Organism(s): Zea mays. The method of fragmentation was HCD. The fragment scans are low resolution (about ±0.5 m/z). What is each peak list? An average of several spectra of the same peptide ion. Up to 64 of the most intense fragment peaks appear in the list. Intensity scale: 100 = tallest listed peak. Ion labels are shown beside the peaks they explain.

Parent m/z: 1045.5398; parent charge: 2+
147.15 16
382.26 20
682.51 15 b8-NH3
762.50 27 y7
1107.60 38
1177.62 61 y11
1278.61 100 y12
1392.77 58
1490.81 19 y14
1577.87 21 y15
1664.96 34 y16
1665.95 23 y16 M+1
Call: AVAALSSVLTAEQSGSSENLR (0.90)
Theoretical neutral mass: 2089.0651 Da
Matched intensity: 69%
Bond coverage: 6 of 20